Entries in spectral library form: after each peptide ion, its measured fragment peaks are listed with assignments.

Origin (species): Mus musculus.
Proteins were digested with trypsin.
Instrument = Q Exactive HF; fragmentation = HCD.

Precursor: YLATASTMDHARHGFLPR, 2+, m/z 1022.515
112.086 = 2.01 <Imm-R-NH3>
112.662 = 2.48
112.718 = 2.12
113.608 = 18.91
113.618 = 6.33
113.663 = 22.54
113.673 = 8.05
113.719 = 13.17
113.729 = 4.63
136.075 = 1.09 <Imm-Y>
157.108 = 2.23 <y1-H2O>
175.120 = 3.75 <y1>
212.138 = 1.09
249.159 = 2.50 <a2>
255.144 = 3.02 <y2-NH3>
255.612 = 6.07
255.646 = 3.50
255.737 = 6.61
255.772 = 4.09
255.862 = 4.58
255.897 = 2.19
272.171 = 6.84 <y2>
277.154 = 2.98 <b2>
385.256 = 2.34 <y3>
502.266 = 1.82 <b5-H2O>
520.279 = 2.18 <b5>
537.296 = 2.61 <y9-NH3++>
545.805 = 100.00 <y9++>
546.209 = 1.15
589.349 = 3.92 <y5>
603.319 = 2.08 <y10++>
719.367 = 1.08 <y12++>
726.404 = 8.83 <y6>
762.885 = 1.49 <y13++>
798.395 = 1.07 <y14++>
830.391 = 2.82 <b15++>
840.407 = 1.96 <y15-NH3++>
875.927 = 1.99 <y16-NH3++>
884.444 = 2.11 <y16++>
886.936 = 5.27 <b16++>
935.472 = 1.90 <b17++>
936.508 = 1.97 <y8-NH3>
943.968 = 1.03
944.471 = 2.53
954.418 = 10.31 <b9>
983.494 = 1.79
991.998 = 3.35
992.502 = 7.85
1000.501 = 12.61
1004.504 = 3.03
1005.006 = 7.93
1007.514 = 1.58
1013.510 = 41.64 <p-H2O++>
1014.007 = 78.95 <p-NH3++>
1073.565 = 3.66 <y9-NH3>
1090.603 = 23.81 <y9>
1092.596 = 2.86
1188.610 = 2.07 <y10-NH3>
1276.614 = 1.74
1318.625 = 3.55 <b12>
1507.722 = 2.47 <y13-NH3>
1508.744 = 1.06
1772.863 = 2.44 <b16>
1887.933 = 1.75
Probability correct: 99%

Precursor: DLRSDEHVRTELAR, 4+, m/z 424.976
102.055 = 47.57 <Imm-E>
110.072 = 41.57 <Imm-H>
120.081 = 10.17
129.102 = 24.77
130.050 = 14.70
130.086 = 17.04
136.076 = 66.23
147.113 = 42.90
170.060 = 8.44
175.119 = 11.29 <y1>
181.060 = 8.86
201.123 = 22.72 <a2>
206.079 = 7.53
227.066 = 13.89
244.093 = 21.45
246.158 = 11.88 <y2>
249.098 = 12.69
249.159 = 7.94
251.122 = 11.03
272.174 = 9.38
278.153 = 8.25
279.694 = 7.47
323.197 = 15.24
327.858 = 41.19 <y8+++>
344.217 = 17.77
355.123 = 9.73
359.242 = 13.04 <y3>
364.869 = 45.40
370.873 = 15.36 <y9+++>
373.220 = 30.07 <y6++>
396.217 = 38.95 <y13++++>
396.467 = 29.89 <y13++++ iso1>
401.232 = 15.31
408.740 = 25.97
416.206 = 8.34
420.473 = 12.44 <p-H2O++++>
420.720 = 10.09 <p-NH3++++>
421.136 = 8.26
422.754 = 87.56 <y7++>
435.573 = 9.46
438.162 = 9.21
456.172 = 8.77
465.281 = 58.13
470.270 = 7.59 <y4-H2O>
472.252 = 27.79 <b4>
482.766 = 33.41 <y8-NH3++>
484.585 = 19.44 <b12+++>
489.280 = 18.84
490.258 = 15.24 <y12+++>
491.284 = 36.10 <y8++>
538.295 = 16.25
546.813 = 100.00
549.254 = 19.49
552.341 = 13.09
555.804 = 9.94 <y9++>
587.279 = 55.61 <b5>
589.312 = 8.54
602.340 = 31.27
602.829 = 22.99
611.335 = 18.50
626.996 = 7.54
662.339 = 14.23
673.381 = 11.35
716.319 = 18.07 <b6>
Probability correct: 99%

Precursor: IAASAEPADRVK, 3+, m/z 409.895
102.055 = 24.67 <Imm-E>
110.071 = 33.86
113.071 = 3.49
115.087 = 13.53 <int AA-CO>
120.081 = 12.81
129.066 = 6.78
129.102 = 39.62 <y1-H2O>
130.087 = 23.66 <y1-NH3>
131.082 = 14.45 <int AS-CO>
136.076 = 11.58
141.066 = 4.43 <int AS-H2O>
143.082 = 13.89 <int AA>
147.077 = 18.92
147.113 = 37.48 <y1>
157.134 = 35.72 <a2>
159.077 = 22.41 <int AS>
159.089 = 3.45
173.092 = 4.74 <int AE-CO>
173.128 = 24.66
175.070 = 4.39
175.120 = 5.45
185.128 = 24.51 <b2>
201.087 = 11.33 <int AE>
201.125 = 10.88
212.103 = 28.00 <int AAS-H2O>
213.797 = 12.08
230.114 = 12.35 <int AAS>
248.160 = 4.81
283.141 = 4.77
288.119 = 5.13 <int SAE>
301.923 = 4.68
343.205 = 29.64 <y6++>
359.157 = 4.73 <int ASAE>
388.709 = 3.58
398.719 = 19.20 <y7-H2O++>
400.708 = 3.55
403.221 = 3.49
453.258 = 5.20
486.760 = 13.13 <y9++>
488.593 = 12.24
490.258 = 6.59
508.609 = 3.64
517.603 = 4.36
522.279 = 6.65 <y10++>
532.272 = 3.47 <b11-H2O++>
533.265 = 3.40
557.304 = 6.12
557.799 = 11.93 <y11++>
588.349 = 13.51 <y5>
594.809 = 3.86
609.301 = 4.05
619.303 = 25.42
623.341 = 3.84
631.847 = 3.75
638.328 = 5.04
645.329 = 3.58
652.320 = 3.56
660.333 = 3.62
685.400 = 100.00 <y6>
687.398 = 4.45
688.867 = 12.87
814.442 = 13.06 <y7>
885.473 = 4.34 <y8>
972.495 = 11.79
Probability correct: 99%

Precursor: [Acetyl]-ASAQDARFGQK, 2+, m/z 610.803
101.071 = 40.75 <Imm-Q>
110.071 = 29.83
129.102 = 100.00 <y1-H2O>
130.086 = 45.85 <y1-NH3>
131.081 = 19.66
147.113 = 82.69 <y1>
159.077 = 22.56
173.128 = 21.60
183.077 = 25.37 <b2-H2O>
186.124 = 18.44
201.087 = 43.02 <b2>
204.134 = 80.11
213.305 = 19.40
226.118 = 29.12
254.114 = 45.60 <b3-H2O>
258.146 = 15.78 <y2-NH3>
272.124 = 27.93 <b3>
315.166 = 22.03 <y3-NH3>
331.198 = 49.27
332.192 = 33.58 <y3>
353.208 = 28.82
355.068 = 28.07
466.738 = 16.77
475.247 = 23.15 <y8++>
477.286 = 17.20
500.233 = 21.86
502.270 = 17.38
510.779 = 78.09
511.288 = 48.29
542.918 = 19.05
543.263 = 16.66
545.775 = 16.24
546.282 = 22.73
554.280 = 54.61 <y10++>
561.305 = 29.73
588.831 = 22.82
593.322 = 16.40
601.835 = 63.22
602.331 = 76.83
602.812 = 23.33
603.310 = 55.93
674.347 = 25.45
706.403 = 56.45 <y6>
710.383 = 22.37
749.852 = 68.04
799.876 = 21.56
804.399 = 18.28 <y7-NH3>
805.379 = 15.81
813.881 = 95.32
821.426 = 70.55 <y7>
835.401 = 71.95
849.398 = 62.07
870.923 = 31.33
871.441 = 26.62
884.915 = 27.09
889.493 = 41.91
932.465 = 26.66 <y8-NH3>
949.485 = 60.22 <y8>
950.500 = 24.88
989.562 = 20.80
1017.545 = 55.69
1020.544 = 49.79
1074.532 = 37.89
1092.575 = 21.70
Probability correct: 98%